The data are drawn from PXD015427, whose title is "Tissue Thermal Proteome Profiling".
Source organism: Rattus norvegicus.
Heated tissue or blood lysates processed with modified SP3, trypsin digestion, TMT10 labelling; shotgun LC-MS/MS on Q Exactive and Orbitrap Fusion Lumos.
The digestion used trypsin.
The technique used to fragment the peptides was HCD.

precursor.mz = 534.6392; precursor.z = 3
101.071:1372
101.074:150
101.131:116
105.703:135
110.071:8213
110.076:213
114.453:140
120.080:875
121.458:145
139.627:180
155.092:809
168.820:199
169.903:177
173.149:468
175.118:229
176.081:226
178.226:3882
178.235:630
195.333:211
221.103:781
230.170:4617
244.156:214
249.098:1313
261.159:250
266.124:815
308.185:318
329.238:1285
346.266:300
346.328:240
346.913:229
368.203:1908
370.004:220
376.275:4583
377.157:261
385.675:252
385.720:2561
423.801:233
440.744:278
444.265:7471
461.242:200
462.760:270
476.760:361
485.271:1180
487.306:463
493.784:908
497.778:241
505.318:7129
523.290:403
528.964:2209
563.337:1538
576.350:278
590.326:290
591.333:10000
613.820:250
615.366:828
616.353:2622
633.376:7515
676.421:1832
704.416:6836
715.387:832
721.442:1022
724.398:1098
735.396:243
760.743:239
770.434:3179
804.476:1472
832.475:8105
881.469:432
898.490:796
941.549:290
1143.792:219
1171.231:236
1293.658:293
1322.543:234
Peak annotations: 376.275 y1 +K(tmt) | 505.318 y2 +E | 633.376 y3 +Q | 770.434 y4 +H | 385.720 y4 2+ | 898.490 y5 +Q | 329.238 b1 +(tmt)-V | 444.265 b2 +D | 591.333 b3 +F | 704.416 b4 +L | 832.475 b5 +Q | 485.271 b6 2+ +H | 613.820 b8 2+ +QE | 487.306 y2-H2O | 244.156 y2-H2O 2+ | 615.366 y3-H2O | 616.353 y3-NH3 | 308.185 y3-H2O 2+ | 881.469 y5-NH3 | 440.744 y5-H2O 2+ | 497.778 y6-NH3 2+ | 476.760 b6-NH3 2+ | 563.337 a3 | 676.421 a4 | 804.476 a5 | 528.964 precursor-NH3 3+ | 261.159 internal-FL | 266.124 internal-QH | 101.071 imm Q | 110.071 imm H | 120.080 imm F | 230.170 cleaved tag
Candidate peptides:
- (tmt)-VDFLQHQEK(tmt)	very high
Monoisotopic mass: 1600.8979 Da | Precursor error: -1.3 ppm | Explained intensity: 81% | Cleavages seen: 8 of 8 | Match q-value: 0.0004 | From protein: RNA binding motif protein 26 (Rbm26, D3ZRC3) | Protein's organism: Rattus norvegicus | Precursor neutral mass: 1600.896 Da